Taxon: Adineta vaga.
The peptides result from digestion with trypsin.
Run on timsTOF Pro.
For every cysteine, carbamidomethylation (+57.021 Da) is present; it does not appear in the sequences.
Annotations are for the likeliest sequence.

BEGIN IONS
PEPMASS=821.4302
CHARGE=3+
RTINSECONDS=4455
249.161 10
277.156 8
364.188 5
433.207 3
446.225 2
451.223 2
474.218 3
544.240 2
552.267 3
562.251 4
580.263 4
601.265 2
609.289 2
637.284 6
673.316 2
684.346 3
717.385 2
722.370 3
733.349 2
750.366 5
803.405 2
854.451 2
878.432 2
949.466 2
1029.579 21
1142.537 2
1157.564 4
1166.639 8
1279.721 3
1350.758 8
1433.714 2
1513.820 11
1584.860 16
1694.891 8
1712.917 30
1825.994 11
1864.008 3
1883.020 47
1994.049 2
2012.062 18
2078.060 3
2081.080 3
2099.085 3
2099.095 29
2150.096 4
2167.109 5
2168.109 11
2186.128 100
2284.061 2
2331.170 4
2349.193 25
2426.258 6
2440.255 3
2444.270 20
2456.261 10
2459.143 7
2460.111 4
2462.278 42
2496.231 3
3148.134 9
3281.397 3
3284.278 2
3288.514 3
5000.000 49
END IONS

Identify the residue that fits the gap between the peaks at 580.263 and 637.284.
The step is 57.021; glycine (G) has residue mass 57.021 and matches it.

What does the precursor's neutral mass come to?
It is 2461.269 Da, since (m/z − 1.00728) × 3 gives that value.

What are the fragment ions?
1029.579 is y10+ | 1166.639 is y11+ | 1279.721 is y12+ | 1350.758 is y13+ | 1513.820 is y14+ | 1584.860 is y15+ | 1712.917 is y16+ | 1825.994 is y17+ | 1883.020 is y18+ | 2012.062 is y19+ | 2099.095 is y20+ | 2186.128 is y21+ | 2349.193 is y22+ | 277.156 is b2+ | 364.188 is b3+ | 451.223 is b4+ | 580.263 is b5+ | 637.284 is b6+ | 750.366 is b7+ | 878.432 is b8+ | 949.466 is b9+ | 1433.714 is b13+ | 1694.891 is y16-H2O+ | 1994.049 is y19-H2O+ | 2081.080 is y20-H2O+ | 2168.109 is y21-H2O+ | 2331.170 is y22-H2O+ | 433.207 is b4-H2O+ | 562.251 is b5-H2O+ | 249.161 is a2+ | 552.267 is a5+ | 609.289 is a6+ | 722.370 is a7+ | 2462.278 is precursor+

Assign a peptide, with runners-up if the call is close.
LYSSEGIQAYALHPGGIMTNLVK, probability 0.99

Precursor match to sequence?
The theoretical value, m/z 821.4298, yields a relative error of +0.5 ppm.

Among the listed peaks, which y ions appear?
y10, y11, y12, y13, y14, y15, y16, y17, y18, y19, y20, y21 and y22.

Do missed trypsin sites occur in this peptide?
The peptide contains none.